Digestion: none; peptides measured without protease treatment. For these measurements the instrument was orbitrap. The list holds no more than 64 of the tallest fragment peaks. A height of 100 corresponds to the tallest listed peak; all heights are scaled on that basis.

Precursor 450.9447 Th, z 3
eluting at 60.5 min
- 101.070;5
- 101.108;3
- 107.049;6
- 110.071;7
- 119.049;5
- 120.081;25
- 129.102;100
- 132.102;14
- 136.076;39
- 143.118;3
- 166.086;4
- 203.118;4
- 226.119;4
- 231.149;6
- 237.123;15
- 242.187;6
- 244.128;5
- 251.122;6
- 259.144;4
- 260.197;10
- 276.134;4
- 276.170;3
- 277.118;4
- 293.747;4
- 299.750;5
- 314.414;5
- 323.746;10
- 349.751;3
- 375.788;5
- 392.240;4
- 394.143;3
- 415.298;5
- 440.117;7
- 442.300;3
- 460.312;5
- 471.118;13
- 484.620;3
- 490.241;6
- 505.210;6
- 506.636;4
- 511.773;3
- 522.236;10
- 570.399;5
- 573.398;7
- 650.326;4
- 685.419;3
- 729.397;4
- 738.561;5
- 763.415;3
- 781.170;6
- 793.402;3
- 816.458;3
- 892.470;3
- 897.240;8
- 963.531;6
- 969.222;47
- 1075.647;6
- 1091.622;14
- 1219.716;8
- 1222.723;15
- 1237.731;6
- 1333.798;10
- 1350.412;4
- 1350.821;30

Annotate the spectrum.
132.102,y1 +L
260.197,y2 +K
460.312,y4 +SL
573.398,y5 +L
415.298,y7^2 +KK
1075.647,y9 +MD
1222.723,y10 +F
276.170,b2 +KF
522.236,b4 +MD
650.326,b5 +K
1091.622,b9
1219.716,b10 +K
242.187,y2-H2O
442.300,y4-H2O
259.144,b2-NH3
505.210,b4-NH3
101.108,a1
1350.821,parent
394.143,FMD internal
120.081,imm. F

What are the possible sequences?
KFMDKKLSLKL 0.99